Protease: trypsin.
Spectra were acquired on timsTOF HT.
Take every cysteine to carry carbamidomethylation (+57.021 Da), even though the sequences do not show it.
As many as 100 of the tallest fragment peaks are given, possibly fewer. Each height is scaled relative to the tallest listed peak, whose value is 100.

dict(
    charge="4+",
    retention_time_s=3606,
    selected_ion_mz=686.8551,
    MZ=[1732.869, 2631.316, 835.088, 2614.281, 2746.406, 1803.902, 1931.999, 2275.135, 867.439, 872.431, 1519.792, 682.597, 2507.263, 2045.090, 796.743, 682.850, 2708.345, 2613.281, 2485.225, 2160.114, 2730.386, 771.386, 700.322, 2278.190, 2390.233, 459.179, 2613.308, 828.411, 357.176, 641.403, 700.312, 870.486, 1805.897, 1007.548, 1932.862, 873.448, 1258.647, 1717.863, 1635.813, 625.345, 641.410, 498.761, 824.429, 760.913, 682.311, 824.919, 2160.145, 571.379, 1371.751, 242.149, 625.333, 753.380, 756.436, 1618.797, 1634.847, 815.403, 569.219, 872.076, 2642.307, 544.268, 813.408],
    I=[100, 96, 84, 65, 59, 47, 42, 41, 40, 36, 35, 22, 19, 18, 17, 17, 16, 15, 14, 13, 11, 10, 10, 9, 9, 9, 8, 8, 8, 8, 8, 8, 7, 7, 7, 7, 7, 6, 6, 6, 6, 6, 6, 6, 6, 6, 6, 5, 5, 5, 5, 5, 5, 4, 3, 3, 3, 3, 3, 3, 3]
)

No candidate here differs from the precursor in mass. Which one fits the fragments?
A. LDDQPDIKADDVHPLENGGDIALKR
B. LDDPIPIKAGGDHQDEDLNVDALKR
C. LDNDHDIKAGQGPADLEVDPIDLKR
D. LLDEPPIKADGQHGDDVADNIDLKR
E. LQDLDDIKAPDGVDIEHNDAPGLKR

Candidate E.

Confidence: firm
Annotated peaks: 641.410 [y6]; 756.436 [y7]; 870.486 [y8]; 1007.548 [y9]; 625.333 [y11++]; 682.850 [y12++]; 1635.813 [y15]; 1732.869 [y16]; 1803.902 [y17]; 1931.999 [y18]; 2045.090 [y19]; 2160.114 [y20]; 2275.135 [y21]; 796.743 [y22+++]; 835.088 [y23+++]; 2631.316 [y24]; 242.149 [b2]; 357.176 [b3]; 700.312 [b6]; 813.408 [b7]; 1618.797 [y15-NH3]; 2485.225 [y23-H2O]; 2613.281 [y24-H2O]; 2614.281 [y24-NH3]; 682.311 [b6-H2O]; 682.597 [parent-NH3++++]